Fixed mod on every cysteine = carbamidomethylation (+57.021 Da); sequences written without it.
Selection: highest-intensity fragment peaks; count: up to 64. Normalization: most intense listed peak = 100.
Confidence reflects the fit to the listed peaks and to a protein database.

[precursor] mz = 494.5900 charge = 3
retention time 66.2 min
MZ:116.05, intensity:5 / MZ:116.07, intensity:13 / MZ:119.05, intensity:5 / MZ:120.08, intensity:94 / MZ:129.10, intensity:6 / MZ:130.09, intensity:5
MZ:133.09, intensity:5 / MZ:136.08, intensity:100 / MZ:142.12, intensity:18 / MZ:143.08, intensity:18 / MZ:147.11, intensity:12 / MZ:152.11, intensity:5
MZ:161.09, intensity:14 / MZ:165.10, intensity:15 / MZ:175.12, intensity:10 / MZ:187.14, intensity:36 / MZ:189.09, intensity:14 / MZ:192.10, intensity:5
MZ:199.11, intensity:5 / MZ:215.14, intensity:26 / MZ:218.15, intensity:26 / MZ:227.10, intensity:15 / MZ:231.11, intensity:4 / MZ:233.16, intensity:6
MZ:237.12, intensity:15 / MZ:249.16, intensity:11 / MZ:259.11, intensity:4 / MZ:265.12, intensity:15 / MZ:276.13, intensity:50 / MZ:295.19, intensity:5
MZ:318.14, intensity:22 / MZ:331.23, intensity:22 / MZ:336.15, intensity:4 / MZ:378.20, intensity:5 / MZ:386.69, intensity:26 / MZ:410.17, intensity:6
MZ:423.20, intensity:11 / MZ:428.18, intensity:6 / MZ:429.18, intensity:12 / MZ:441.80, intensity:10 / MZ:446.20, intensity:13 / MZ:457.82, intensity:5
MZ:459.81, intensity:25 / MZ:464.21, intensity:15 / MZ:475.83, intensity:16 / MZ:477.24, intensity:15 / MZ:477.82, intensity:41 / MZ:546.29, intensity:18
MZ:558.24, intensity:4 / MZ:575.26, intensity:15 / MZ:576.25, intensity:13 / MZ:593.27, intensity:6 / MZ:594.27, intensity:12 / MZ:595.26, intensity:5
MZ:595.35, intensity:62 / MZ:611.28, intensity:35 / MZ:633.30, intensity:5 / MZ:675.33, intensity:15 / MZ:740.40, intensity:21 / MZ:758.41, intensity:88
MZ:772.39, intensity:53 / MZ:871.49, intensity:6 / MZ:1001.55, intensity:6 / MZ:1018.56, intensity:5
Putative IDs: {"STFQFLYTYIAK": "90%"}
Mods: none; Chemical formula: C73H104N14O19; Monoisotopic mass: 1480.7602 Da; Mass error: -8.1 ppm; Share of listed intensity explained: 57%; Source protein: Ropporin-1A (ROPN1, Q9HAT0); Position in protein: 159-170; Species: Homo sapiens; Neutral mass: 1480.748 Da
Peak annotations:
MZ:116.05, intensity:5, assignment:none / MZ:116.07, intensity:13, assignment:none / MZ:119.05, intensity:5, assignment:none / MZ:120.08, intensity:94, assignment:F immonium / MZ:129.10, intensity:6, assignment:y1-H2O / MZ:130.09, intensity:5, assignment:y1-NH3
MZ:133.09, intensity:5, assignment:none / MZ:136.08, intensity:100, assignment:Y immonium / MZ:142.12, intensity:18, assignment:none / MZ:143.08, intensity:18, assignment:none / MZ:147.11, intensity:12, assignment:y1 / MZ:152.11, intensity:5, assignment:none
MZ:161.09, intensity:14, assignment:a2 / MZ:165.10, intensity:15, assignment:none / MZ:175.12, intensity:10, assignment:none / MZ:187.14, intensity:36, assignment:none / MZ:189.09, intensity:14, assignment:b2 / MZ:192.10, intensity:5, assignment:none
MZ:199.11, intensity:5, assignment:none / MZ:215.14, intensity:26, assignment:none / MZ:218.15, intensity:26, assignment:y2 / MZ:227.10, intensity:15, assignment:none / MZ:231.11, intensity:4, assignment:none / MZ:233.16, intensity:6, assignment:none
MZ:237.12, intensity:15, assignment:int YT-CO / MZ:249.16, intensity:11, assignment:none / MZ:259.11, intensity:4, assignment:none / MZ:265.12, intensity:15, assignment:int YT / MZ:276.13, intensity:50, assignment:int FQ / MZ:295.19, intensity:5, assignment:none
MZ:318.14, intensity:22, assignment:b3-H2O / MZ:331.23, intensity:22, assignment:y3 / MZ:336.15, intensity:4, assignment:b3 / MZ:378.20, intensity:5, assignment:int LYT / MZ:386.69, intensity:26, assignment:none / MZ:410.17, intensity:6, assignment:int YTY-H2O
MZ:423.20, intensity:11, assignment:int FQF / MZ:428.18, intensity:6, assignment:int YTY / MZ:429.18, intensity:12, assignment:none / MZ:441.80, intensity:10, assignment:none / MZ:446.20, intensity:13, assignment:b4-H2O / MZ:457.82, intensity:5, assignment:none
MZ:459.81, intensity:25, assignment:none / MZ:464.21, intensity:15, assignment:b4 / MZ:475.83, intensity:16, assignment:none / MZ:477.24, intensity:15, assignment:none / MZ:477.82, intensity:41, assignment:none / MZ:546.29, intensity:18, assignment:none
MZ:558.24, intensity:4, assignment:none / MZ:575.26, intensity:15, assignment:none / MZ:576.25, intensity:13, assignment:none / MZ:593.27, intensity:6, assignment:b5-H2O / MZ:594.27, intensity:12, assignment:none / MZ:595.26, intensity:5, assignment:none
MZ:595.35, intensity:62, assignment:y5 / MZ:611.28, intensity:35, assignment:b5 / MZ:633.30, intensity:5, assignment:none / MZ:675.33, intensity:15, assignment:none / MZ:740.40, intensity:21, assignment:y6-H2O / MZ:758.41, intensity:88, assignment:y6
MZ:772.39, intensity:53, assignment:none / MZ:871.49, intensity:6, assignment:y7 / MZ:1001.55, intensity:6, assignment:none / MZ:1018.56, intensity:5, assignment:y8

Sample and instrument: The biological material was derived from Homo sapiens. Ions fragmented via HCD.